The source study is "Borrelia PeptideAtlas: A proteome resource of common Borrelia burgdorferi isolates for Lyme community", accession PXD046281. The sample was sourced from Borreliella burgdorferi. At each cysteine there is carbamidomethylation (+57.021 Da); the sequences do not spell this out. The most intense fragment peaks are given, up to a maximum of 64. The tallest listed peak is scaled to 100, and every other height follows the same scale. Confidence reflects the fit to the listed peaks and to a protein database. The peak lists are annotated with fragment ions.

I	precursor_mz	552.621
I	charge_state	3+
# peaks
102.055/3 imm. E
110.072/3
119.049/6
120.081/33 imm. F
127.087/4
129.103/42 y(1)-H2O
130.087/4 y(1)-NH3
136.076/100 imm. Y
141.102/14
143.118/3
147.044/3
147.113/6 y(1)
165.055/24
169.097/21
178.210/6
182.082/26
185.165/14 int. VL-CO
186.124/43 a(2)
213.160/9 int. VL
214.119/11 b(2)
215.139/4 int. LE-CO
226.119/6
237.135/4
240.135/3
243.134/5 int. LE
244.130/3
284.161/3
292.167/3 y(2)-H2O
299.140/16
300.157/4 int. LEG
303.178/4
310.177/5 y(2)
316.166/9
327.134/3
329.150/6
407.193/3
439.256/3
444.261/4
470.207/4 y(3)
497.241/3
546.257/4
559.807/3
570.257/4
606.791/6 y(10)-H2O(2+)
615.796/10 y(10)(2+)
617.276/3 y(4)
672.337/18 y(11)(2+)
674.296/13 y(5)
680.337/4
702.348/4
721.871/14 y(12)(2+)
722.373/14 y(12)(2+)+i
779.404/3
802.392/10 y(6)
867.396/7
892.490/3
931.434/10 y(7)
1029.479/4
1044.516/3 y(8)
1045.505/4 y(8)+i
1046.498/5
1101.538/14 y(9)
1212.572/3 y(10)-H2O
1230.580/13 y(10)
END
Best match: NVVLEGLEKGFCYK
How sure: firm
Modified residues: only the fixed ones
Monoisotopic mass: 1654.8389 Da
Residues whose order the peaks leave open: N1-V2